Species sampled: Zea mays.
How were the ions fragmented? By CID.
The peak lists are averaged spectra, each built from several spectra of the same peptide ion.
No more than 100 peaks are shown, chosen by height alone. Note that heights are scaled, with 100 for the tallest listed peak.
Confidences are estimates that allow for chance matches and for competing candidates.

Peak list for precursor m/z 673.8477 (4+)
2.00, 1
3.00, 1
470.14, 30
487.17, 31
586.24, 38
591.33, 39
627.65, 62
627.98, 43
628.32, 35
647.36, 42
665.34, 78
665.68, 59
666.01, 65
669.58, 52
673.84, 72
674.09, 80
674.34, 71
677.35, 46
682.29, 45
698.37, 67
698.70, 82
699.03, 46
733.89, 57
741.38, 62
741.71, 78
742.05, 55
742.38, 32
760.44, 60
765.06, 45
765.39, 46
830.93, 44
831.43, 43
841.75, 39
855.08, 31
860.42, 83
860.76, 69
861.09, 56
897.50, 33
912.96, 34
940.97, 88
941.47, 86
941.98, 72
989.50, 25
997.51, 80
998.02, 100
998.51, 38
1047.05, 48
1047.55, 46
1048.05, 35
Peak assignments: y6+ 647.36 | y7+ 760.44 | y8+ 897.50 | y11++ 591.33 | y13++ 677.35 | y14++ 733.89 | y16++ 830.93 | y18++ 940.97 | y18+++ 627.65 | y19++ 997.51 | y19+++ 665.34 | y20++ 1047.05 | y20+++ 698.37 | y21+++ 741.38 | y22+++ 765.06 | y25+++ 860.42 | b7-NH3+ 682.29 | precursor-NH3++++ 669.58 | precursor++++ 673.84 | y18+++ M+1 627.98 | y18+++ M+2 628.32 | y19+++ M+1 665.68 | y19+++ M+2 666.01 | precursor++++ M+1 674.09 | precursor++++ M+2 674.34 | y20+++ M+1 698.70 | y20+++ M+2 699.03 | y21+++ M+1 741.71 | y21+++ M+2 742.05 | y21+++ M+3 742.38 | y22+++ M+1 765.39 | y16++ M+1 831.43 | y25+++ M+1 860.76 | y25+++ M+2 861.09 | y18++ M+1 941.47 | y18++ M+2 941.98 | y19++ M+1 998.02 | y19++ M+2 998.51 | y20++ M+1 1047.55 | y20++ M+2 1048.05
Putative peptide: LGDNAEVLGYGHLGDGNLHLNIVSSK, probability 99%
Elemental formula: C117H186N34O39 | Calculated monoisotopic mass: 2691.3616 Da | Order taken from the database: G2-N4, G9-Y10, G11-H12, G14-D15, G16-L18, N21-K26